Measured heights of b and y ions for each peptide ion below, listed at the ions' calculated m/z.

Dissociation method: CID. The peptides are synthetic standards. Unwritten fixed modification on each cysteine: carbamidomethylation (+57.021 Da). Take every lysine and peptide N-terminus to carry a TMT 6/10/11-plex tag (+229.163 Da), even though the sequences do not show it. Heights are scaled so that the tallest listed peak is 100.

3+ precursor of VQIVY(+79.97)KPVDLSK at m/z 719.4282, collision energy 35
329.239 27 b1
376.276 10 y1
444.274 1 y6^2
457.297 13 b2
463.308 7 y2
570.381 8 b3
576.392 54 y3
622.903 4 y7^2
635.372 26 b6^2
669.450 11 b4
683.899 2 b7^2
691.419 22 y4
733.433 13 b8^2
744.417 8 y8^2
790.946 100 b9^2
793.952 10 y9^2
847.488 6 b10^2
850.494 14 y10^2
887.540 21 y6
891.004 2 b11^2
912.479 4 b5
914.523 5 y11^2

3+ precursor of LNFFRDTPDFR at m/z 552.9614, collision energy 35
322.187 30 y2
511.785 3 b6^2
668.348 100 b9^2
741.883 1 b10^2
750.342 1 y6
751.434 1 b4

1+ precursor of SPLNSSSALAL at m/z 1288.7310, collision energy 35
527.339 4 b3
641.382 9 b4
728.414 9 b5
815.446 11 b6
902.478 20 b7
972.536 8 y10
973.515 61 b8
1086.599 100 b9
1157.636 98 b10

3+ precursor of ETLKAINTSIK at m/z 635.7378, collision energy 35
188.642 2 y1^2
359.213 21 b1
376.276 46 y1
452.787 2 y6^2
460.260 10 b2
465.805 71 b4^2
488.305 6 y7^2
489.360 27 y2
501.323 98 b5^2
557.865 96 b6^2
573.345 10 b3
576.392 40 y3
614.887 88 b7^2
665.411 38 b8^2
666.934 21 y8^2
677.440 46 y4
708.927 48 b9^2
723.476 23 y9^2
765.469 27 b10^2
774.000 100 y10^2
791.482 94 y5
904.567 23 y6
930.602 4 b4
975.604 17 y7
1001.640 4 b5
1114.724 6 b6
1228.767 2 b7

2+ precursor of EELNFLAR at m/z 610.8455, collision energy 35
175.119 8 y1
246.156 3 y2
359.240 27 y3
431.743 18 y7^2
488.255 58 b2
506.309 8 y4
601.339 29 b3
620.352 10 y5
715.382 55 b4
733.436 46 y6
862.451 3 b5
862.478 100 y7
975.535 49 b6
1046.572 52 b7

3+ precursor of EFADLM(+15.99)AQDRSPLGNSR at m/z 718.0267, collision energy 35
443.746 71 y8^2
643.352 14 y6
692.345 100 b4
730.384 57 y7
989.481 14 b16^2

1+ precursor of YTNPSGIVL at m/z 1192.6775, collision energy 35
393.234 5 b1
494.281 6 b2
585.361 3 y6
608.324 35 b3
705.377 4 b4
792.409 12 b5
849.430 37 b6
962.514 100 b7
1061.583 99 b8

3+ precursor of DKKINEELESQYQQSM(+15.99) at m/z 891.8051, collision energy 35
253.085 2 y2
345.197 4 b1
381.144 3 y3
509.202 2 y4
530.360 1 b3^2
586.902 3 b4^2
643.924 4 b5^2
672.266 4 y5
708.445 9 b6^2
772.966 17 b7^2
829.508 23 b8^2
894.030 7 b9^2
937.546 15 b10^2
1001.575 56 b11^2
1016.399 1 y8
1083.106 67 b12^2
1129.483 1 y9
1147.136 100 b13^2
1165.109 5 y15^2
1211.165 70 b14^2
1254.681 17 b15^2
1258.526 6 y10

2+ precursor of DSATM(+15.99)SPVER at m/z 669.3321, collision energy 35
294.161 2 y5^2
304.162 5 y2
345.197 100 b1
367.679 5 y6^2
403.230 3 y3
418.203 3 y7^2
432.229 29 b2
453.721 3 y8^2
497.237 5 y9^2
500.283 47 y4
503.266 44 b3
587.315 42 y5
604.314 40 b4
734.350 13 y6
751.349 34 b5
835.398 24 y7
838.381 65 b6
906.435 21 y8
993.467 82 y9
1034.503 31 b8
1163.545 81 b9

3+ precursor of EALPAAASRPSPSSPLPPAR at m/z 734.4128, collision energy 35
325.703 4 y6^2
343.209 2 y3
359.213 19 b1
369.219 2 y7^2
430.250 38 b2
440.262 17 y4
461.261 4 y9^2
543.334 58 b3
548.819 47 b9^2
553.346 5 y5
597.346 2 b10^2
631.354 4 y12^2
640.387 6 b4
650.398 15 y6
674.870 3 y13^2
710.389 4 y14^2
711.424 16 b5
737.430 2 y7
745.907 1 y15^2
776.420 18 b14^2
781.426 4 y16^2
782.461 16 b6
824.462 7 y8
829.952 100 y17^2
853.498 13 b7
881.488 92 b16^2
886.494 23 y18^2
921.515 46 y9
930.015 6 b17^2
940.530 7 b8
978.541 5 b18^2
1008.547 3 y10
1014.060 34 b19^2
1105.600 61 y11
1193.684 1 b10

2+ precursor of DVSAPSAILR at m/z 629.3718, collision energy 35
288.203 4 y2
345.197 75 b1
401.287 3 y3
444.266 28 b2
472.324 5 y4
531.298 34 b3
559.356 2 y5
602.335 77 b4
656.409 54 y6
699.387 2 b5
727.446 29 y7
786.419 13 b6
814.478 92 y8
857.457 75 b7
913.547 100 y9
970.541 69 b8
1083.625 45 b9

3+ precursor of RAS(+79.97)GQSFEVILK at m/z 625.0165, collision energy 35
229.158 1 b2^2
301.726 3 y3^2
312.657 3 b3^2
376.276 56 y1
386.271 3 b1
405.197 17 b5^2
415.781 4 y5^2
448.713 4 b6^2
457.308 2 b2
489.360 74 y2
522.247 5 b7^2
532.831 3 y7^2
586.769 100 b8^2
596.861 38 y8^2
602.444 62 y3
636.303 58 b9^2
681.328 2 b4
692.845 51 b10^2
701.512 32 y4
708.870 2 y10^2
744.389 1 y11^2
749.387 40 b11^2
809.387 7 b5
830.555 15 y5
977.623 7 y6
1064.655 5 y7
1249.735 2 y9

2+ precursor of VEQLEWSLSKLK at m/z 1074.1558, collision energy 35
329.239 12 b1
376.276 36 y1
458.281 51 b2
489.360 18 y2
567.387 1 y6^2
586.340 40 b3
660.426 6 y7^2
699.424 62 b4
724.948 22 y8^2
781.490 8 y9^2
828.466 100 b5
829.980 29 b10^2
845.519 60 y10^2
846.618 28 y3
886.522 32 b11^2
910.040 29 y11^2
933.650 64 y4
1014.546 51 b6
1046.734 64 y5
1101.578 24 b7
1133.766 82 y6
1214.662 4 b8
1301.694 40 b9
1319.845 100 y7
1448.888 62 y8
1561.972 40 y9
1658.952 17 b10
1690.030 15 y10
1772.036 46 b11
1819.073 38 y11